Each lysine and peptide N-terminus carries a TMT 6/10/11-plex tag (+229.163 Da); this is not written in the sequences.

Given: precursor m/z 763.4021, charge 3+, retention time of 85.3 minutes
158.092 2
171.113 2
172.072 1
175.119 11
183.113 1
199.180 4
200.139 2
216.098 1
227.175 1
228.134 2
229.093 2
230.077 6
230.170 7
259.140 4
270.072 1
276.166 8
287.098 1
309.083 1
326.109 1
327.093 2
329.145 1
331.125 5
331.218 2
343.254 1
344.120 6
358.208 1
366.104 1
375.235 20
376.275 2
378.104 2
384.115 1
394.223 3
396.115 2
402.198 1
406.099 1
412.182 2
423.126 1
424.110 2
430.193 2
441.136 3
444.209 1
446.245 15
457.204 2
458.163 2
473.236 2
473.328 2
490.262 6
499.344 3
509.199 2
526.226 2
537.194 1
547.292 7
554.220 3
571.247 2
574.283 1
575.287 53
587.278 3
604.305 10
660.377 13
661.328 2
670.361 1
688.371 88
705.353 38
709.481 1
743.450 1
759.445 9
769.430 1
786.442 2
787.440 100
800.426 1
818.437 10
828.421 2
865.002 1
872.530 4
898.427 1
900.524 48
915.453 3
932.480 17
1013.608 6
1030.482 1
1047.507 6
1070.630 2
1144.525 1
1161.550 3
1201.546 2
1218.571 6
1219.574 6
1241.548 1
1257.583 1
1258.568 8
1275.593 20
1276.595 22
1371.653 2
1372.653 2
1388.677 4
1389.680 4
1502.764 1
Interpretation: TDEIVLIGGNDNITNDVTR - 99%
Modified residues: only the fixed ones
Chemical formula: C93[13C]4H163N26[15N]O36
Matched intensity: 91%
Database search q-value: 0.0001
Source protein: Flotillin-2 (Flo2, O61492)
Position in protein: 391-409
Explained peaks: [(158.09, "y1-NH3"), (171.11, "IG internal"), (172.07, "GN internal"), (175.12, "y1"), (199.18, "LI-CO internal"), (200.14, "NI-CO internal"), (216.10, "TN internal"), (227.18, "LI internal"), (228.13, "NI internal"), (229.09, "GGN internal"), (230.08, "ND internal"), (230.17, "tag ion"), (259.14, "y2-NH3"), (276.17, "y2"), (287.10, "GND internal"), (329.15, "NDV internal"), (331.13, "TND internal"), (331.22, "b1"), (344.12, "NDN internal"), (358.21, "y3-NH3"), (375.24, "y3"), (430.19, "TNDV internal"), (444.21, "DNIT internal"), (446.25, "b2"), (457.20, "NDNI internal"), (473.24, "y4-NH3"), (490.26, "y4"), (547.29, "a3"), (575.29, "b3"), (587.28, "y5-NH3"), (604.31, "y5"), (660.38, "a4"), (670.36, "b4-H2O"), (688.37, "b4"), (705.35, "y6"), (759.45, "a5"), (769.43, "b5-H2O"), (787.44, "b5"), (800.43, "y7-H2O"), (818.44, "y7"), (872.53, "a6"), (900.52, "b6"), (915.45, "y8-NH3"), (932.48, "y8"), (1013.61, "b7"), (1030.48, "y9-NH3"), (1047.51, "y9"), (1070.63, "b8"), (1144.53, "y10-NH3"), (1161.55, "y10"), (1201.55, "y11-NH3"), (1218.57, "y11"), (1219.57, "y11+i"), (1257.58, "y12-H2O"), (1258.57, "y12-NH3"), (1275.59, "y12"), (1276.60, "y12+i"), (1371.65, "y13-NH3"), (1372.65, "y13-NH3+i"), (1388.68, "y13"), (1389.68, "y13+i")]

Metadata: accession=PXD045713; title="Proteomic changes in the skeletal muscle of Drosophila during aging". The sample derives from Drosophila melanogaster. Recorded for this sample: run type: fraction series; strain: w1118; material: thorax (skeletal muscle), male; mixed conditions: age 1 week and 8 weeks; fraction: 6. Proteins were digested with trypsin. Which instrument and fragmentation? Orbitrap Fusion and HCD.